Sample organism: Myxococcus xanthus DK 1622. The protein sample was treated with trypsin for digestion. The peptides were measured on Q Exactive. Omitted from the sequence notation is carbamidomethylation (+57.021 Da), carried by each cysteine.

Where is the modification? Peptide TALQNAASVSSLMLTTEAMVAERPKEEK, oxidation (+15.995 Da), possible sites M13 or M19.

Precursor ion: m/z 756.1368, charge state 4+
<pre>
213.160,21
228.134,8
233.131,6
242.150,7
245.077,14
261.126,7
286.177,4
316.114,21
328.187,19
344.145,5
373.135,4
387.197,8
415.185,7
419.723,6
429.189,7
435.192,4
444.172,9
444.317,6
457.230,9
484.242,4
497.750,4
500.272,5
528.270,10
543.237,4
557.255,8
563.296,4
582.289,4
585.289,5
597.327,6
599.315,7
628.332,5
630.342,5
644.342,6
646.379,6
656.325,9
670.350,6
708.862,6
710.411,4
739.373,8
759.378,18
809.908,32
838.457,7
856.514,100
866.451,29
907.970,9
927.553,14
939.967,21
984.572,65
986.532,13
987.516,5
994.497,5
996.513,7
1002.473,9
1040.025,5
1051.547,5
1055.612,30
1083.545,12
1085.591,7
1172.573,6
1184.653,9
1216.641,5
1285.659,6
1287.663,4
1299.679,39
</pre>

The peptide is TALQNAASVSSLM[Oxidation]LTTEAMVAERPKEEK, with the modification on M13. y13++ at 759.378, y14++ at 809.908 and y15++ at 866.451 will fit M13 but will not fit M19.

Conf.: confident, 99%
Assigned peaks:
630.342 y5+
986.532 y8+
1085.591 y9+
1216.641 y10+
1287.663 y11+
644.342 y11++
708.862 y12++
759.378 y13++
809.908 y14++
866.451 y15++
939.967 y16++
996.513 y17++
1040.025 y18++
1083.545 y19++
286.177 b3+
528.270 b5+
599.315 b6+
670.350 b7+
907.970 y16-CH4SO++
987.516 y17-H2O++
1051.547 y19-CH4SO++
582.289 b6-NH3+
739.373 b8-H2O+
435.192 int(SSLM[Oxidation])
484.242 int(PKEE)
Apparently also in the isolation window: LVDEAGAPLSDALLK (2+, m/z 756.42): b2+ 213.160, b3+ 328.187, y4+ 444.317, b4+ 457.230, b6+ 585.289, y6+ 646.379, b7+ 656.325, y8+ 856.514, y9+ 927.553, y10+ 984.572, y11+ 1055.612, y12+ 1184.653, y13+ 1299.679